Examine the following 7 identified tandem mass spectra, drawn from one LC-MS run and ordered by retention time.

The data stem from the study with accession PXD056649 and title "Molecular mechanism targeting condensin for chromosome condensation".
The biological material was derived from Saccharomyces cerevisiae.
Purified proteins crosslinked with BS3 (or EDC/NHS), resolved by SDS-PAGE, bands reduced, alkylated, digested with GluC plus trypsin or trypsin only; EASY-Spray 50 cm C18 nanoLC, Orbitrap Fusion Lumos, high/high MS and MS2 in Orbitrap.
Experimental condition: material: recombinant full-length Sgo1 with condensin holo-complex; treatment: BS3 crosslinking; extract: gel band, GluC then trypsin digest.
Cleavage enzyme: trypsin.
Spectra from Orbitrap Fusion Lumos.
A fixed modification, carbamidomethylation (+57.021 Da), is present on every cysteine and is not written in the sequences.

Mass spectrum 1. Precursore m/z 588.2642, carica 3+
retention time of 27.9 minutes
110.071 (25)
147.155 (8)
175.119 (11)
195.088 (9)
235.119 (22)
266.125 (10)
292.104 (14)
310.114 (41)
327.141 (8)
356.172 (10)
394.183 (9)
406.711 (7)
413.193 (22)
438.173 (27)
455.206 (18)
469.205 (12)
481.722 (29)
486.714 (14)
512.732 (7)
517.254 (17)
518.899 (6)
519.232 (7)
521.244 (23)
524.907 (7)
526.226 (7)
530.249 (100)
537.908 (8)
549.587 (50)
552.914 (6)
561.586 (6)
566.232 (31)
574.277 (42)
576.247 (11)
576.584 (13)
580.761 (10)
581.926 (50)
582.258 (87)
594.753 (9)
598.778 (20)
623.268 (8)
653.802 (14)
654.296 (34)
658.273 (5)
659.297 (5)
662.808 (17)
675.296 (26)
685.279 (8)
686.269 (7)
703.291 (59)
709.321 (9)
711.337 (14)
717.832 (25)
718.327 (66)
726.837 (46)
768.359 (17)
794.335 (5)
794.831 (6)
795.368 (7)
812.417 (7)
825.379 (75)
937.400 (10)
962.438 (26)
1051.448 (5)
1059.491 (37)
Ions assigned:
* 110.071 = imm H
* 175.119 = y1
* 195.088 = int(GH)
* 235.119 = int(HP)
* 266.125 = int(HQ)
* 292.104 = b3-H2O
* 310.114 = b3
* 356.172 = y6^2+
* 394.183 = int(HQQ)
* 413.193 = y8^2+
* 438.173 = b4
* 469.205 = b8^2+
* 481.722 = y9^2+
* 517.254 = y4
* 526.226 = b10^2+
* 530.249 = y10^2+
* 549.587 = y15^3+
* 566.232 = b5
* 574.277 = y5
* 581.926 = precursor-H2O^3+
* 582.258 = precursor-NH3^3+
* 594.753 = b11^2+
* 598.778 = y11^2+
* 623.268 = b12^2+
* 654.296 = y12-NH3^2+
* 662.808 = y12^2+
* 675.296 = a6
* 685.279 = b6-H2O
* 686.269 = b6-NH3
* 703.291 = b6
* 711.337 = y6
* 718.327 = y13-NH3^2+
* 726.837 = y13^2+
* 768.359 = y7
* 794.335 = b15^2+
* 794.831 = b15^2+ M+1
* 795.368 = y14^2+
* 825.379 = y8
* 937.400 = b8
* 962.438 = y9
* 1051.448 = b10
* 1059.491 = y10
What it could be:
* DGHQQHPHGGHGPMNR as its M+1 isotope: high
Bonds covered: 13 of 15
Protein match: Protein PSP2 (PSP2, P50109)
Residues whose order the peaks leave open: P13-N15

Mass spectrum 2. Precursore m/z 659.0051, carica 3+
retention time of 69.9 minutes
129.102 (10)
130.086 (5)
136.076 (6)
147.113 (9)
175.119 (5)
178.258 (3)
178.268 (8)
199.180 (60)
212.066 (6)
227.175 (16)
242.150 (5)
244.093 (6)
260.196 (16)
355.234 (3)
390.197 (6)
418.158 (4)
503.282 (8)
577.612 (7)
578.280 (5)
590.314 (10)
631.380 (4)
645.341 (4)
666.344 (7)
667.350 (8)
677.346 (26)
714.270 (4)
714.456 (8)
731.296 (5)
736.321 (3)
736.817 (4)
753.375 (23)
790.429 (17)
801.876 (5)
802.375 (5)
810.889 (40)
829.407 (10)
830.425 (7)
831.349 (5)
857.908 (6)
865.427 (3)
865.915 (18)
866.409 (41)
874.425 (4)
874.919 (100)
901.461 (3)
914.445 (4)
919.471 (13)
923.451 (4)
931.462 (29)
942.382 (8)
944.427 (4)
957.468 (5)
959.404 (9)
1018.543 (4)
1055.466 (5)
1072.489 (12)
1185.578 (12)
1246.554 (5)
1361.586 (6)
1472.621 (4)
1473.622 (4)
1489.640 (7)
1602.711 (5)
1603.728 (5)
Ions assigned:
* 129.102 = y1-H2O
* 130.086 = y1-NH3
* 147.113 = y1
* 199.180 = a2
* 227.175 = b2
* 242.150 = int(LQ)
* 244.093 = int(QN[+0.9840])
* 260.196 = y2
* 355.234 = b3
* 418.158 = int(SSNE)
* 503.282 = y4
* 590.314 = y5
* 645.341 = y11^2+
* 677.346 = y6
* 753.375 = y13^2+
* 790.429 = y7
* 801.876 = y14-H2O^2+
* 802.375 = y14-NH3^2+
* 810.889 = y14^2+
* 865.915 = y15-H2O^2+
* 866.409 = y15-NH3^2+
* 874.919 = y15^2+
* 901.461 = y8-H2O
* 919.471 = y8
* 931.462 = y16^2+
* 957.468 = b8
* 1018.543 = y9
* 1185.578 = b10
What it could be:
* LLQN[+0.9840]SERDVELSSNELK: high
Bonds covered: 13 of 16
Protein match: Structural maintenance of chromosomes protein (SMC4, A7A0Z0)
Residues whose order the peaks leave open: S5-E6, R7-D8, N14-E15

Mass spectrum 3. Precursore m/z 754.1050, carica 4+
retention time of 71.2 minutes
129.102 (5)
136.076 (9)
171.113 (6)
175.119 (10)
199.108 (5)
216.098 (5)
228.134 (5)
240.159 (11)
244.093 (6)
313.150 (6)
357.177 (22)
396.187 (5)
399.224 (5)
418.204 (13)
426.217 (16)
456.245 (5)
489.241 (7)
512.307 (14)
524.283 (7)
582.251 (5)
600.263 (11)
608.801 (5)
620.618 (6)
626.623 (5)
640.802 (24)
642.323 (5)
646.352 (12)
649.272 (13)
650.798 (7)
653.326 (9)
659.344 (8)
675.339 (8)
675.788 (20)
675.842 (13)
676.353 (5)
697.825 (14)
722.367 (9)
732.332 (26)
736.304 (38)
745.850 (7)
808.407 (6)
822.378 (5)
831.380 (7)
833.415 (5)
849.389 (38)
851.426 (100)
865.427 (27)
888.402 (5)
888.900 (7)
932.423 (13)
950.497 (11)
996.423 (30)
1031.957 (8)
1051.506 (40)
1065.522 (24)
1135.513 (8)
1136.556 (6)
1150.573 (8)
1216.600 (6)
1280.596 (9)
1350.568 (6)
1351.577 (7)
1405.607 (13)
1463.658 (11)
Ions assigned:
* 136.076 = imm Y
* 175.119 = y1
* 313.150 = int(PTN)
* 426.217 = y7^2+
* 524.283 = y4
* 600.263 = int(PTNTAD)
* 653.326 = y5
* 675.788 = b12^2+
* 732.332 = b13^2+
* 822.378 = b15-H2O^2+
* 831.380 = b15^2+
* 833.415 = y7-H2O
* 851.426 = y7
* 888.402 = b16^2+
* 888.900 = b16^2+ M+1
* 950.497 = y8
* 1031.957 = b19^2+
* 1065.522 = y9
* 1136.556 = y10
* 1350.568 = b12
* 1351.577 = b12 M+1
* 1463.658 = b13
What it could be:
* YPETHPHSNTGELPTNTADVPTEFTTR as its M+1 isotope: fairly high
Bonds covered: 11 of 26
Protein match: Protein INO2 (INO2, P26798)
Residues whose order the peaks leave open: Y1-E12, P14-T15, P21-T22, F24-T26

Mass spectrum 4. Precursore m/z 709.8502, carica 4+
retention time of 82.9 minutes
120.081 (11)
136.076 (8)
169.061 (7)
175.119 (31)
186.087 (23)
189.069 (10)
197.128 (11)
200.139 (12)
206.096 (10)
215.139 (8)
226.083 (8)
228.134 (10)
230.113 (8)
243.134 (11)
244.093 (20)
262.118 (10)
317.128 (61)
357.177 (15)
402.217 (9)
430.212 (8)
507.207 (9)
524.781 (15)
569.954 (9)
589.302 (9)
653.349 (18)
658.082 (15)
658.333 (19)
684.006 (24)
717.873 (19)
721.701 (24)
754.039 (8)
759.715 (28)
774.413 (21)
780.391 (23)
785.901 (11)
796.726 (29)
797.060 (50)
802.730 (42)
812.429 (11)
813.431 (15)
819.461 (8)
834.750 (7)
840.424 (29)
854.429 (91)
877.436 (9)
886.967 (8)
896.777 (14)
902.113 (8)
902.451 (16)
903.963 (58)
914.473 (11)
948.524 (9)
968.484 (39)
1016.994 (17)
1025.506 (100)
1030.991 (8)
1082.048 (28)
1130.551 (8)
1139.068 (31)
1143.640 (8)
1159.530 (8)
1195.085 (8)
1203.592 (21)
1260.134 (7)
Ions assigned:
* 120.081 = imm F
* 175.119 = y1
* 186.087 = int(GQ)
* 189.069 = b2
* 200.139 = int(NL-CO)
* 215.139 = int(IE-CO)
* 226.083 = int(EN-H2O)
* 228.134 = int(NL)
* 243.134 = int(IE)
* 244.093 = int(EN)
* 317.128 = b3
* 357.177 = int(IEN)
* 402.217 = a4
* 430.212 = b4
* 524.781 = y8^2+
* 569.954 = y13^3+
* 589.302 = y9^2+
* 653.349 = y10^2+
* 684.006 = y16^3+
* 717.873 = y11^2+
* 721.701 = y17^3+
* 759.715 = y18^3+
* 774.413 = y12^2+
* 802.730 = y19^3+
* 840.424 = y20^3+
* 854.429 = y13^2+
* 902.113 = y22^3+
* 902.451 = y22^3+ M+1
* 903.963 = y14^2+
* 968.484 = y15^2+
* 1016.994 = y16-NH3^2+
* 1025.506 = y16^2+
* 1082.048 = y17^2+
* 1130.551 = y18-NH3^2+
* 1139.068 = y18^2+
* 1195.085 = y19-NH3^2+
* 1203.592 = y19^2+
* 1260.134 = y20^2+
What it could be:
* MGQIENLNEVCLEKENRFEIVDR as its M+1 isotope: high
Bonds covered: 16 of 22
Protein match: Structural maintenance of chromosomes protein 4 (SMC4, Q12267)
Residues whose order the peaks leave open: N16-D22

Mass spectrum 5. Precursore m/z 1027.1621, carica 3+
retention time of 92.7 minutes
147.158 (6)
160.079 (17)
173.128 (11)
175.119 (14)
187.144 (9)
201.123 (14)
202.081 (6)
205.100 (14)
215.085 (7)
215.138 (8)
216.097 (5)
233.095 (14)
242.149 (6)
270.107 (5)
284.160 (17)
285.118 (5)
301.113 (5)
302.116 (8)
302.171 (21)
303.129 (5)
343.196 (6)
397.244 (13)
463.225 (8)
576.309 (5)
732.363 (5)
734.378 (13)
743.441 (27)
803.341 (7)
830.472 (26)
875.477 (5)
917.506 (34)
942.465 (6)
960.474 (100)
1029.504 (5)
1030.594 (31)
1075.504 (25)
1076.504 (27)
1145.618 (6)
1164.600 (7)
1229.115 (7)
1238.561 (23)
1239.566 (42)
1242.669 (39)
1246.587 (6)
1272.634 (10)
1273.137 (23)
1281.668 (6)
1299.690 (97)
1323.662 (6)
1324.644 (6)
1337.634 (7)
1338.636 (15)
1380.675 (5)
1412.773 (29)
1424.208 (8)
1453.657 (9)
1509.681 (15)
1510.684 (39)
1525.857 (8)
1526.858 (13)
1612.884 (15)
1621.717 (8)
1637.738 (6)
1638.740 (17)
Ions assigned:
* 175.119 = y1
* 205.100 = a2
* 215.085 = b2-H2O
* 233.095 = b2
* 270.107 = int(GPD)
* 284.160 = int(LST-H2O)
* 285.118 = int(TSN-H2O)
* 302.116 = b3-H2O
* 302.171 = int(LST)
* 303.129 = int(TSN)
* 743.441 = y7
* 830.472 = y8
* 875.477 = y17^2+
* 917.506 = y9
* 1030.594 = y10
* 1145.618 = y11
* 1164.600 = y23^2+
* 1229.115 = y24^2+
* 1242.669 = y12
* 1272.634 = y25^2+
* 1273.137 = y25^2+ M+1
* 1281.668 = y13-H2O
* 1299.690 = y13
* 1412.773 = y14
* 1525.857 = y15
* 1526.858 = y15 M+1
* 1612.884 = y16
What it could be:
* MTSNTSESMTTASHSLIGPDLSSPLSTGIR as its M+1 isotope: fairly high
* MTSN[+0.9840]TSESMTTASHSLIGPDLSSPLSTGIR: very low
The 1 Da shift has two readings: isotope or deamidation.
Bonds covered: 16 of 29
Protein match: Uncharacterized protein YGR237C (YGR237C, P50089)
Residues whose order the peaks leave open: M1-T2, S3-T5, S8-S13, P24-I29

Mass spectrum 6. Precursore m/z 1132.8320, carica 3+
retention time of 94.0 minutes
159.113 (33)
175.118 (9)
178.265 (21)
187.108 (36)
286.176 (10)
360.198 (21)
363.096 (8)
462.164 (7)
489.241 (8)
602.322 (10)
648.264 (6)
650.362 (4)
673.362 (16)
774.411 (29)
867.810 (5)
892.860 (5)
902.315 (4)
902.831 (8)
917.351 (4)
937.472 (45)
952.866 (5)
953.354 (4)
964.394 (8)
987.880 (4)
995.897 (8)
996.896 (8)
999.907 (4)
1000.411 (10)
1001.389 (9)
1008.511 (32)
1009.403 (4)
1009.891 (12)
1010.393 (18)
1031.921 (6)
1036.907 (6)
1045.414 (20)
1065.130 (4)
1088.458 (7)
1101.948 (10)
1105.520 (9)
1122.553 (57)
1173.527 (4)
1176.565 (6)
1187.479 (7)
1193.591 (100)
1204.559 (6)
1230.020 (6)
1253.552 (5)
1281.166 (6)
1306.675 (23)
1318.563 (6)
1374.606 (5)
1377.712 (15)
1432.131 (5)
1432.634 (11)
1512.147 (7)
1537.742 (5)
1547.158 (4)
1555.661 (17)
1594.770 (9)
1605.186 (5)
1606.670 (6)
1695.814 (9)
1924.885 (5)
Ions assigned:
* 159.113 = a2
* 175.118 = y1
* 187.108 = b2
* 286.176 = b3
* 360.198 = y4
* 363.096 = int(SCD)
* 462.164 = int(VSCD)
* 489.241 = y5
* 602.322 = y6
* 648.264 = b6
* 673.362 = y7
* 774.411 = y8
* 892.860 = b15-NH3^2+
* 937.472 = y9
* 1001.389 = b17-NH3^2+
* 1008.511 = y10
* 1009.891 = b17^2+
* 1010.393 = b17^2+ M+1
* 1036.907 = b18-NH3^2+
* 1045.414 = b18^2+
* 1101.948 = b19^2+
* 1105.520 = y11-NH3
* 1122.553 = y11
* 1173.527 = y22^2+
* 1176.565 = y12-NH3
* 1187.479 = b10
* 1193.591 = y12
* 1230.020 = b22^2+
* 1253.552 = y23^2+
* 1306.675 = y13
* 1374.606 = y25^2+
* 1377.712 = y14
* 1432.131 = y26^2+
* 1432.634 = y26^2+ M+1
* 1512.147 = y27^2+
* 1537.742 = y15
* 1547.158 = b28^2+
* 1555.661 = y28^2+
* 1594.770 = y16
* 1605.186 = y29^2+
* 1695.814 = y17
* 1924.885 = y19
What it could be:
* SVVSCDIECHFHNDTGCAIANAYTALEGGAR as its M+1 isotope: high
Bonds covered: 25 of 30
Residues whose order the peaks leave open: S1-V2, I7-E8, F11-H12, N13-D14, G29-A30

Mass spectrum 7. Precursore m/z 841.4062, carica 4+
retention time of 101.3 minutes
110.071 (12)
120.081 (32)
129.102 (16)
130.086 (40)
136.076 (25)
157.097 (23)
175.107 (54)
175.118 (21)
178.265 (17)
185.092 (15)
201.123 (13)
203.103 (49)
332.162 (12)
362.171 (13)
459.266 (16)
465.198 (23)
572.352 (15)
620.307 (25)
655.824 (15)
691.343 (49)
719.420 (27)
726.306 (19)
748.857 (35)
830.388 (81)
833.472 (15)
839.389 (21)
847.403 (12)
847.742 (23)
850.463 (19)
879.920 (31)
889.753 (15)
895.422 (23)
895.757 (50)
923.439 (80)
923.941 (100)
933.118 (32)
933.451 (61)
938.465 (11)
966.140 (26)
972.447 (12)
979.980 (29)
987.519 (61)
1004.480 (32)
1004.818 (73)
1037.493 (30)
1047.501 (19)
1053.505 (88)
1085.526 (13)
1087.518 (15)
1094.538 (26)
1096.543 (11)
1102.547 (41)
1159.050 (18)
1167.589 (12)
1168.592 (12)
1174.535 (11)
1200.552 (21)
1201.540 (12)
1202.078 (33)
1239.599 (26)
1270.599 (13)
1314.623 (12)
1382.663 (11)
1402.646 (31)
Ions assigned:
* 110.071 = imm H
* 120.081 = imm F
* 136.076 = imm Y
* 175.107 = a2
* 175.118 = y1
* 185.092 = b2-H2O
* 201.123 = int(IS)
* 203.103 = b2
* 332.162 = b3-H2O
* 362.171 = int(FDV)
* 459.266 = y4
* 465.198 = b4
* 572.352 = y5
* 620.307 = y10^2+
* 655.824 = y11^2+
* 691.343 = y12^2+
* 719.420 = y6
* 748.857 = y13^2+
* 830.388 = y14^2+
* 847.403 = y22^3+
* 847.742 = y22^3+ M+1
* 850.463 = y7
* 879.920 = y15^2+
* 895.422 = y24^3+
* 895.757 = y24^3+ M+1
* 923.439 = y16^2+
* 923.941 = b17-H2O^2+
* 933.118 = y25^3+
* 933.451 = y25^3+ M+1
* 966.140 = y26^3+
* 979.980 = y17^2+
* 987.519 = y8
* 1004.480 = y27^3+
* 1004.818 = y27^3+ M+1
* 1037.493 = y18^2+
* 1053.505 = y28^3+
* 1085.526 = y9-NH3
* 1102.547 = y9
* 1174.535 = b11
* 1202.078 = y21^2+
* 1239.599 = y10
* 1270.599 = y22^2+
* 1402.646 = b13
What it could be:
* TTFDVLGSHSELDISVYDAAHDHMFLGQVR as its M+2 isotope: high
Bonds covered: 24 of 29
Protein match: Serine/threonine-protein kinase SCH9 (SCH9, P11792)
Residues whose order the peaks leave open: G7-S8, S10-E11, G27-V29